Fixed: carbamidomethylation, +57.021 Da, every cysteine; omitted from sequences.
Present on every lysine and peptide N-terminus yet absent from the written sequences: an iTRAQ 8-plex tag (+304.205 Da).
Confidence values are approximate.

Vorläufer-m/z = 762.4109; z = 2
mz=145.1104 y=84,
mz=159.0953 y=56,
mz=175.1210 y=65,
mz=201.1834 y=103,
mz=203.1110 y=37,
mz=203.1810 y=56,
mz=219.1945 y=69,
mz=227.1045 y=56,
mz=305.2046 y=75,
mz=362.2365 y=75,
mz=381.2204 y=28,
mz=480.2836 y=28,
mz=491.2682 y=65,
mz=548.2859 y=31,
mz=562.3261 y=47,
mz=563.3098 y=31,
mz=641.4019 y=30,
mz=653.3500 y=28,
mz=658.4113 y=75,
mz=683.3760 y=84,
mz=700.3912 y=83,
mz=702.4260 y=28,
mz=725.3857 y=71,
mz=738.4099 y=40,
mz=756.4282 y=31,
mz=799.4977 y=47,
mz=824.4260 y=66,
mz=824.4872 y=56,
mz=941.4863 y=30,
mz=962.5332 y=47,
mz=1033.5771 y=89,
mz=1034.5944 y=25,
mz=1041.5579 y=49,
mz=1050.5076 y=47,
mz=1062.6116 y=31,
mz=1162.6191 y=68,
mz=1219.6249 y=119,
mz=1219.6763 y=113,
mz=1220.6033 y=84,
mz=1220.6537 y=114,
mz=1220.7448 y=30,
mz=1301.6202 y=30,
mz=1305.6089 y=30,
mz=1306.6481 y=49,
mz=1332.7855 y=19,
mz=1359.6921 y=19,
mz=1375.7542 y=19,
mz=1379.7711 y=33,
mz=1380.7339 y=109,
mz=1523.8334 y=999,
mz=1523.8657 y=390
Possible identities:
1) GEAYVPESIVR (99%)
Modifications: only the fixed ones | Calculated mass: 1522.8298 Da | Precursor error: -14.8 ppm | Matched intensity: 17% | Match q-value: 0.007 | Precursor neutral mass: 1522.807 Da | Residues whose order the peaks leave open: P6-V10
Peak identities: 175.1210 y1 | 700.3912 y6 | 962.5332 y8 | 1033.5771 y9 | 1162.6191 y10 | 362.2365 b1 | 491.2682 b2 | 562.3261 b3 | 725.3857 b4 | 683.3760 y6-NH3

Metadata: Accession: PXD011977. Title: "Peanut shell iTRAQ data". This sample is of Arachis hypogaea origin. Sample details: run type: fraction series; material: shell; extract: high-pH reversed-phase peptide fraction; itraq channels: mixed treatment conditions. enzyme=trypsin. Acquired on TripleTOF 5600.